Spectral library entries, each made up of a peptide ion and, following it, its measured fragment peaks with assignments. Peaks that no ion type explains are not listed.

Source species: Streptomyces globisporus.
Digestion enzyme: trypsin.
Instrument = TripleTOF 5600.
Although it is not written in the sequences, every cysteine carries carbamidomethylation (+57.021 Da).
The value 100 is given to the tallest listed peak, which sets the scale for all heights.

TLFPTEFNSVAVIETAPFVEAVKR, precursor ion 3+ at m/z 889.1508
x = 72.0820 I = 13 annotation = V immonium
x = 86.0990 I = 15 annotation = L/I immonium
x = 120.0780 I = 28 annotation = F immonium
x = 175.1180 I = 10 annotation = y1
x = 187.1450 I = 89 annotation = a2
x = 215.1380 I = 66 annotation = b2
x = 362.2100 I = 10 annotation = b3
x = 602.3590 I = 13 annotation = y5
x = 701.4210 I = 12 annotation = y6
x = 817.7640 I = 10 annotation = y22+++
x = 848.5110 I = 11 annotation = y7
x = 945.5390 I = 100 annotation = y8
x = 1016.5980 I = 38 annotation = y9
x = 1053.5690 I = 8 annotation = y19++
x = 1117.6541 I = 36 annotation = y10
x = 1152.6060 I = 21 annotation = y21++
x = 1246.6760 I = 49 annotation = y11
x = 1359.7720 I = 35 annotation = y12
x = 1458.8149 I = 20 annotation = y13
Assignment confidence: 0.99